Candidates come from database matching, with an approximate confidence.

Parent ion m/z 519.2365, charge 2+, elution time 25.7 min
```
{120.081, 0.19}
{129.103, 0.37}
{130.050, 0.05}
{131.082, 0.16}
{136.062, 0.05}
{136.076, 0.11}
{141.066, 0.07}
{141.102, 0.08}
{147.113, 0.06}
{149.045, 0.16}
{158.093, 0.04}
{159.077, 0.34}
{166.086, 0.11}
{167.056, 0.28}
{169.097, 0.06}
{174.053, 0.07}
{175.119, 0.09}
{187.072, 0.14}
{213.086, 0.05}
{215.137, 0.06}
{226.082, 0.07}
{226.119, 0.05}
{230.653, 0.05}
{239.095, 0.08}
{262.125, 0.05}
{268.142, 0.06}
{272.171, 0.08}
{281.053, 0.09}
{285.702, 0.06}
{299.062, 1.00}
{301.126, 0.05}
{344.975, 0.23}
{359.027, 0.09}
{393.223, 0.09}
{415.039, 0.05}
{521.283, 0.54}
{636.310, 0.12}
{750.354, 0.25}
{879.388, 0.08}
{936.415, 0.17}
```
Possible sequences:
1) TGENDQRAF: 99%
Modifications: none; Elemental formula: C42H64N14O17; Error: +1.0 ppm; Backbone bonds with an ion: 7 of 8; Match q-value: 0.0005
Annotated peaks: y4 = 521.283; b2 = 159.077; y6 = 750.354; imm. F = 120.081; y8 = 936.415; a2 = 131.082; y5 = 636.310; y1 = 166.086; y3 = 393.223; y7 = 879.388; b2-H2O = 141.066

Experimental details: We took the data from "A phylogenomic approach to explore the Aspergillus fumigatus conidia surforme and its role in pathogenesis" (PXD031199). Recorded for this sample: material: conidial surface peptides (trypsin shaving); medium: potato dextrose agar. Digestion of the proteins employed trypsin. Measurements were performed with Q Exactive HF as the instrument.